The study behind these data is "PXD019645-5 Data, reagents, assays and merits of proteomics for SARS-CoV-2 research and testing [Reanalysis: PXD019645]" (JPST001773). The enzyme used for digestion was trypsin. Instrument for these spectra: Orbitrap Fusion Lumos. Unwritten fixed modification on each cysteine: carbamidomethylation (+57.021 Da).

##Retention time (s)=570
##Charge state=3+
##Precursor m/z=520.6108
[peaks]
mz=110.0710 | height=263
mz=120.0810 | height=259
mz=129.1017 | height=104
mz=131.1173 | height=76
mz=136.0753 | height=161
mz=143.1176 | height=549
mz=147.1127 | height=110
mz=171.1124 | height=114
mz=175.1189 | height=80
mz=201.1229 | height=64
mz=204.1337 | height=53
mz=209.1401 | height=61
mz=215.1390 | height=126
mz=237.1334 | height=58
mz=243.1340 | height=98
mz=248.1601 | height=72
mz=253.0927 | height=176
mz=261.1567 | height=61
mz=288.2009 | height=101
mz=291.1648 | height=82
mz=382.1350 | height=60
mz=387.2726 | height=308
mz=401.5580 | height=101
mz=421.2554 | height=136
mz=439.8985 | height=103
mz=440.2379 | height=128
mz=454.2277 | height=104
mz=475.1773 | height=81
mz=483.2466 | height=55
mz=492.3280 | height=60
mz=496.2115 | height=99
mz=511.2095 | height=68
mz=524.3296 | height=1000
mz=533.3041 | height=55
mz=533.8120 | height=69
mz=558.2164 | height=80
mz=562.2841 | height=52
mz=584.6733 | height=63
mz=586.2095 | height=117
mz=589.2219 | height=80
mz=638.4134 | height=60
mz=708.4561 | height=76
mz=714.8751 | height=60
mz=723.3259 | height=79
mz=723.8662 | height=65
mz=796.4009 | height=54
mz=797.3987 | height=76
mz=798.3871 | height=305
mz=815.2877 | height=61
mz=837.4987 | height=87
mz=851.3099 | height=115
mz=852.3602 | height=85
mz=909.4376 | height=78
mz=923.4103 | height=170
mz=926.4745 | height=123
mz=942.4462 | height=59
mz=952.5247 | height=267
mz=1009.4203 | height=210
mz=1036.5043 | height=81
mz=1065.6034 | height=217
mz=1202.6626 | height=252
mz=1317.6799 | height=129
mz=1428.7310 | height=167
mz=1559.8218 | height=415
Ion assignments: y(1) 175.1189, y(2) 288.2009, y(3) 387.2726, y(4) 524.3296, y(6) 708.4561, y(7) 837.4987, y(8) 952.5247, y(9) 1065.6034, y(9)²⁺ 533.3041, y(10) 1202.6626, y(10)³⁺ 401.5580, y(11) 1317.6799, y(11)³⁺ 439.8985, y(12)²⁺ 723.8662, b(2) 243.1340, b(6) 723.3259, b(7) 852.3602, b(8) 923.4103, b(9) 1036.5043, y(12)-H2O 1428.7310, y(12)-H2O²⁺ 714.8751, a(2) 215.1390, precursor 1559.8218, internal HV-CO 209.1401, internal HV 237.1334, internal DH 253.0927, internal EDH 382.1350, internal AIHV 421.2554, imm H 110.0710
Sequence: IEDHLDEAIHVLR
Reliability: 0.99
Molecular formula: C68H110N20O22
Theoretical neutral mass: 1558.8104 Da
Explained intensity: 56%
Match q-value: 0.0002
Precursor neutral mass: 1558.811 Da